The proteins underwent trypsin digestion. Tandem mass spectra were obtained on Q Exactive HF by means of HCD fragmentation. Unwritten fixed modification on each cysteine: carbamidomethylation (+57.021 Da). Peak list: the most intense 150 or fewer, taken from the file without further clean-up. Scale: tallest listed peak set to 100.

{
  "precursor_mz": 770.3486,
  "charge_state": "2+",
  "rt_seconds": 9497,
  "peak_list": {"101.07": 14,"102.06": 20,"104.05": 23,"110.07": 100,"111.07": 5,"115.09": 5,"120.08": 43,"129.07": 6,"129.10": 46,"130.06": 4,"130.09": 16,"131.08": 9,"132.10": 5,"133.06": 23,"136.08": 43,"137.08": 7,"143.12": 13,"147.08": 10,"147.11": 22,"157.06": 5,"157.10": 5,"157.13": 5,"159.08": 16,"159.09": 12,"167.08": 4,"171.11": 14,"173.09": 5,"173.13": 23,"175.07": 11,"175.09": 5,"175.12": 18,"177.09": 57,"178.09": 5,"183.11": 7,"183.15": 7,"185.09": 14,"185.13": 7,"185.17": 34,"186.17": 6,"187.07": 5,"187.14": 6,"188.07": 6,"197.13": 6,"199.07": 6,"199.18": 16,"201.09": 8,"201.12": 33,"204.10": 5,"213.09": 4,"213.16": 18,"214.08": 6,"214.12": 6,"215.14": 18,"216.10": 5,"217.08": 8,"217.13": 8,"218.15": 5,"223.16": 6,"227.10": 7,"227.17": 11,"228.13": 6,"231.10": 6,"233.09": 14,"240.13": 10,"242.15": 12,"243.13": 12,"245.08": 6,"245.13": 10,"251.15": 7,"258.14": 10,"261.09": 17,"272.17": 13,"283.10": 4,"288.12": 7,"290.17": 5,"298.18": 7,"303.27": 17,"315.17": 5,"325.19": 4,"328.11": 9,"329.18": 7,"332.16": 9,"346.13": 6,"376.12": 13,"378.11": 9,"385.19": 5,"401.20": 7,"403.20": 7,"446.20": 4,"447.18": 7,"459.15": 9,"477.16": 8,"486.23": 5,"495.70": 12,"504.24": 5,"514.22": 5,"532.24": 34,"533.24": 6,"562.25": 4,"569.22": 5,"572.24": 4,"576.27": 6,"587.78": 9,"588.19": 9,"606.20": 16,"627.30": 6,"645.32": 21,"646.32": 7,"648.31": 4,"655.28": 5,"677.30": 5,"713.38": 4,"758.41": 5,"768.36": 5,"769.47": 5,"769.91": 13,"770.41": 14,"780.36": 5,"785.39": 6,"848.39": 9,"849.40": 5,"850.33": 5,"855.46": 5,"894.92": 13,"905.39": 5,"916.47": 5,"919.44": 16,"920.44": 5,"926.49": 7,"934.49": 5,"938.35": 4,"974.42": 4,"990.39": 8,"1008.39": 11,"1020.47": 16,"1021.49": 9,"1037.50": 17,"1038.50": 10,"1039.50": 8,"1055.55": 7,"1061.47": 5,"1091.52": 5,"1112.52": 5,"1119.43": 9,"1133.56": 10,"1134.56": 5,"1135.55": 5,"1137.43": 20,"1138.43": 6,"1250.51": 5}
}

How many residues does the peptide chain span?
The peptide has 14 residues.

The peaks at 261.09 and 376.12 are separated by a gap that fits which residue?
The gap equals 115.03 and corresponds to aspartate (D), which has a residue mass of 115.03.

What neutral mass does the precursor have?
That works out to 1538.683 Da: (m/z − 1.00728) × 2.

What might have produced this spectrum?
MEDTEPFSAELLSA
Confidence: firm, 99%

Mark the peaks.
102.06 (Imm-E), 104.05 (Imm-M), 120.08 (Imm-F), 159.08 (y2-18), 177.09 (y2), 178.09 (y2 13C), 233.09 (a2), 261.09 (b2), 288.12 (internal SAE), 290.17 (y3), 328.11 (internal EDT-18), 332.16 (internal PFS), 346.13 (internal EDT), 376.12 (b3), 401.20 (internal SAEL), 403.20 (internal PFSA), 459.15 (b4-18), 477.16 (b4), 532.24 (internal PFSAE), 533.24 (internal PFSAE 13C), 588.19 (b5-18), 606.20 (b5), 645.32 (internal PFSAEL), 850.33 (b7), 916.47 (y9-18), 934.49 (y9), 990.39 (b9-18), 1008.39 (b9), 1119.43 (b10-18), 1137.43 (b10), 1138.43 (b10 13C), 1250.51 (b11)

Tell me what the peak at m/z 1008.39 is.
The peak at m/z 1008.39 comes from b9, that is, the first 9 residues (MEDTEPFSA), charge 1+.

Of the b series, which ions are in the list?
b2, b3, b4, b5, b7, b9, b10 and b11.